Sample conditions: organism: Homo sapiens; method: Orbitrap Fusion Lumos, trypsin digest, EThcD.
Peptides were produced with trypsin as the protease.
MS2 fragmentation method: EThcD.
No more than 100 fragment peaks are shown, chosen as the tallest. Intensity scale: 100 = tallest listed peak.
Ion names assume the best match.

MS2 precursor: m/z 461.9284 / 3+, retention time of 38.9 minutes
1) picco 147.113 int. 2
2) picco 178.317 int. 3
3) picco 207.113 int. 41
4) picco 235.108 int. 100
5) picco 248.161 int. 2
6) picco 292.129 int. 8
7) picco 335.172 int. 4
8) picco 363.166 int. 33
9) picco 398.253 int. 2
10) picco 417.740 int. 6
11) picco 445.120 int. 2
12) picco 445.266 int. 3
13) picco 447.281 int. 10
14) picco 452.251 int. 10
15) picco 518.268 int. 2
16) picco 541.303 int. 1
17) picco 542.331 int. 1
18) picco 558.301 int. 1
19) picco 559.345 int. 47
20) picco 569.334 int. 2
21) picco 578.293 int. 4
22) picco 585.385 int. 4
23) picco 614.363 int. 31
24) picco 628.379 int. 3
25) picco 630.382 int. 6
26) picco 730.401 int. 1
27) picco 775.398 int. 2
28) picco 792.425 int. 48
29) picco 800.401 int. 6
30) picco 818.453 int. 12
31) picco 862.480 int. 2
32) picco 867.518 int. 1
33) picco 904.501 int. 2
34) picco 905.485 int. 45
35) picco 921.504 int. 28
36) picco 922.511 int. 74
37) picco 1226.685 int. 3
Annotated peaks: 585.385 z_5, 867.518 z_8, 569.334 z_10^2, 518.268 c_4, 800.401 c_7, 1226.685 c_11
Rank 1: TENRGPQLILSR
ID confidence: 90%
Elemental formula: C58H102N20O19
Calculated mass: 1382.7630 Da
Precursor mass error: +0.3 ppm
Bond coverage: 4 of 11
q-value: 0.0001
Measured neutral mass: 1382.763 Da
Residues the ladder does not order: T1-E2, N3-R4, G5-Q7, L8-S11